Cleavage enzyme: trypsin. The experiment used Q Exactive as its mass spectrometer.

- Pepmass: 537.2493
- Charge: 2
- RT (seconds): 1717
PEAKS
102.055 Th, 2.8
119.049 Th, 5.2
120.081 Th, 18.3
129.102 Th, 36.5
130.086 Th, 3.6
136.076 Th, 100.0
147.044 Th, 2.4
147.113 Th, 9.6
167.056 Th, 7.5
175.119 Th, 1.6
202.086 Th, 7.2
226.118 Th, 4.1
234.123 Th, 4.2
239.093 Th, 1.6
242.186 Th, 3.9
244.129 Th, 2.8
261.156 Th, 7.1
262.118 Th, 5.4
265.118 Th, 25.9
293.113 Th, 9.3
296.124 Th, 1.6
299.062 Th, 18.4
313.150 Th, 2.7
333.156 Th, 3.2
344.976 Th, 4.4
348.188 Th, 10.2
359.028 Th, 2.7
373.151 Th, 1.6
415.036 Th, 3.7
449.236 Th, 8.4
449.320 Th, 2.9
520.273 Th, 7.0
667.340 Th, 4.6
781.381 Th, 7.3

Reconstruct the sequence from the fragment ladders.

Since the precursor at m/z 537.2493 has charge 2+, its neutral mass is 1072.484 Da.

y series, read from the C-terminus, starting from water plus a proton (19.018):
y1 147.113: +128.095 = K
y2 261.156: +114.043 = N
y3 348.188: +87.032 = S
y4 449.236: +101.048 = T
y5 520.273: +71.037 = A
y6 667.340: +147.067 = F
y7 781.381: +114.041 = N
End of the y ladder to MH+: 292.11 = possibly E + Y (order not shown)

Putting the steps together: [gap 292.11]NFATSNK. This is not a full sequence.

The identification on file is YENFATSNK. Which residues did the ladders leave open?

Gap 292.11 -> YE (292.106)
The whole peptide comes to 1072.483 Da, against 1072.484 measured.

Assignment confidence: very high, 99%
Fragment assignments:
m/z 102.055: immonium E
m/z 120.081: immonium F
m/z 129.102: y1-H2O
m/z 130.086: y1-NH3
m/z 136.076: immonium Y
m/z 147.113: y1
m/z 234.123: int NF-CO
m/z 244.129: y2-NH3
m/z 261.156: y2
m/z 262.118: int NF
m/z 265.118: a2
m/z 293.113: b2
m/z 333.156: int NFA
m/z 348.188: y3
m/z 449.236: y4
m/z 520.273: y5
m/z 667.340: y6
m/z 781.381: y7